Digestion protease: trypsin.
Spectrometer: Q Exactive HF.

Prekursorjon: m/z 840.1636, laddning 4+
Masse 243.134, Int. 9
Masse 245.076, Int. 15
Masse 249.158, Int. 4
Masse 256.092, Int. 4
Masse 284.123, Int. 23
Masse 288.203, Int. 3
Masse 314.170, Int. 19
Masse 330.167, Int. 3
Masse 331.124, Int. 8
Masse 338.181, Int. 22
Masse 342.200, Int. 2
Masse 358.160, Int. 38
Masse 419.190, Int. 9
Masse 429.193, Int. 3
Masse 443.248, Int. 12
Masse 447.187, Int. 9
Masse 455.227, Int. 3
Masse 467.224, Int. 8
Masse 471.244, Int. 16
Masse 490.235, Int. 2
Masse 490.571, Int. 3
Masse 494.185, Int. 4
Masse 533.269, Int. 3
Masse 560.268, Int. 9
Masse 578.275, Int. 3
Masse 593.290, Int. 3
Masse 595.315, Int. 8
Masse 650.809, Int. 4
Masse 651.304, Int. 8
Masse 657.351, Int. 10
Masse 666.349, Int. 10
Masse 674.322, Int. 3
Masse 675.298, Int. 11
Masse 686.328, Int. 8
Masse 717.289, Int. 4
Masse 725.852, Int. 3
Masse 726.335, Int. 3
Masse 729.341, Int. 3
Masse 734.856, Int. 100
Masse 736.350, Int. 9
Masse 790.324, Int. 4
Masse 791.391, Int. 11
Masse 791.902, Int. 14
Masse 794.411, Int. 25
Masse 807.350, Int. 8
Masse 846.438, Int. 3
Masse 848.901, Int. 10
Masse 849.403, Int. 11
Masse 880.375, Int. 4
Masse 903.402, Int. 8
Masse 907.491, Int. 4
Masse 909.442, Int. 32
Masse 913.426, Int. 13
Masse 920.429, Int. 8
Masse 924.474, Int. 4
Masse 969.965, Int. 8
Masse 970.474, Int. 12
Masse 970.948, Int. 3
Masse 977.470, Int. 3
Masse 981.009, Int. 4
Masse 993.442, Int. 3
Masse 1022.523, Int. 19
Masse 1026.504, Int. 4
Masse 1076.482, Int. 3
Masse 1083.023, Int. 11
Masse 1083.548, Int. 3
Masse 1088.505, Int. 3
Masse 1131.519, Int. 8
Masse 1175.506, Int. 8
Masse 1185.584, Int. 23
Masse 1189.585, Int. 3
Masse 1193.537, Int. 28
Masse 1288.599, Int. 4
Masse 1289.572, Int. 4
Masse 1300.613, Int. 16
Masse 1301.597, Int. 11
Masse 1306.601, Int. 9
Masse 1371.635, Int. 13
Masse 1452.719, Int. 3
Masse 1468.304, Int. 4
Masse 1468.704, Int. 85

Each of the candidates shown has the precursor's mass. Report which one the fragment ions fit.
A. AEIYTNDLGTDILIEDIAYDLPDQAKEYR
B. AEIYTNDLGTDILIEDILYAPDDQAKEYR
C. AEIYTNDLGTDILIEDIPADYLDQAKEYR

AEIYTNDLGTDILIEDIPADYLDQAKEYR, listed as C. The b and y ions that match come to 22 for A, 22 for B and 29 for C.

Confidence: very high
Assigned peaks: y2 (338.181); y3 (467.224); y4 (595.315); y5 (666.349); y6 (794.411); y7 (909.442); y7(2+) (455.227); y8 (1022.523); y9 (1185.584); y9(2+) (593.290); y10 (1300.613); y10(2+) (650.809); y11 (1371.635); y11(2+) (686.328); y12 (1468.704); y12(2+) (734.856); y12(3+) (490.235); y13(2+) (791.391); y14(2+) (848.901); y15(2+) (913.426); y16(2+) (969.965); y17(2+) (1026.504); b3 (314.170); b5 (578.275); b7 (807.350); b8 (920.429); b9 (977.470); b11 (1193.537); b12 (1306.601); y12-H2O(2+) (725.852); y12-NH3(2+) (726.335); b5-H2O (560.268); b6-H2O (674.322); b6-NH3 (675.298); b7-NH3 (790.324); b8-NH3 (903.402); b11-H2O (1175.506); b12-H2O (1288.599); b12-NH3 (1289.572); EI internal (243.134); ED internal (245.076); PAD internal (284.123); TDI internal (330.167); TND internal (331.124); DIL internal (342.200); IED internal (358.160); TDIL internal (443.248); PADY internal (447.187); LIED internal (471.244); YTND internal (494.185); y12(3+) 13C (490.571); y14(2+) 13C (849.403); y16(2+) 13C (970.474)